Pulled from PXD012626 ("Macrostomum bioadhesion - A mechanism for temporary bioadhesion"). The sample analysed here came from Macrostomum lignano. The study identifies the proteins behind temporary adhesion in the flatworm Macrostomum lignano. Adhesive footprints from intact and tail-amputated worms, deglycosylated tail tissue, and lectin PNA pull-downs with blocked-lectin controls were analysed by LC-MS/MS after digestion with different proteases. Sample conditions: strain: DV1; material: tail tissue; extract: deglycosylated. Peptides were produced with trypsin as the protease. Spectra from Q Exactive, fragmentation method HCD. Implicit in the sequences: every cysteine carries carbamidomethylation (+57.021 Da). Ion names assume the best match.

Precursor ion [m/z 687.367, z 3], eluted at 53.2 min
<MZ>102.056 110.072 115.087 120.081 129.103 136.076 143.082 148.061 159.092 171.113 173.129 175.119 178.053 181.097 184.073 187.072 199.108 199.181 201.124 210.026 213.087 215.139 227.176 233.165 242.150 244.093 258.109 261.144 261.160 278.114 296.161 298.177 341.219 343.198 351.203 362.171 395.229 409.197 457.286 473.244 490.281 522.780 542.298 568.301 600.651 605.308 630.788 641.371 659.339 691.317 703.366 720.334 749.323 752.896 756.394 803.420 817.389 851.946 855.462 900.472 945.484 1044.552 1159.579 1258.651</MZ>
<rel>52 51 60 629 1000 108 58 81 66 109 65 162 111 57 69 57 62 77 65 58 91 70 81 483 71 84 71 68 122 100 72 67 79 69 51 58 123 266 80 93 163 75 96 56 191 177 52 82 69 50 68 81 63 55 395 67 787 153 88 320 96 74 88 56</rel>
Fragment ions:
y1 +R 175.119
y4 +ALM 490.281
y5 +D 605.308
y6 +D 720.334
y7 +P 817.389
y7++ 409.197
y8 +K 945.484
y8++ 473.244
y9 +V 1044.552
y9++ 522.780
y10 +D 1159.579
y11 +V 1258.651
y12++ +F 703.366
y13++ +V 752.896
y14++ +T 803.420
y15++ +P 851.946
y15+++ 568.301
y16++ +P 900.472
y16+++ 600.651
b2 +FI 261.160
a2 233.165
internal PT-CO 171.113
internal TV-CO 173.129
internal PT-H2O 181.097
internal DA 187.072
internal PT 199.108
internal TV 201.124
internal PD 213.087
internal PPT 296.161
internal PTV 298.177
internal DVK 343.198
internal FVD 362.171
internal PPTV 395.229
internal PPTVF 542.298
internal PPTVFV 641.371
internal PTVFVD 659.339
immonium F 120.081
Rank 1: FIPPTVFVDVKPDDALMR - 99%
PTMs: none
Formula: C96H150N22O26S
Theoretical neutral mass: 2059.0812 Da
Intensity explained: 63%
Backbone bonds with an ion: 14 of 17
Precursor neutral mass: 2059.079 Da
Order not fixed by the main ion series: F1-I2, A15-M17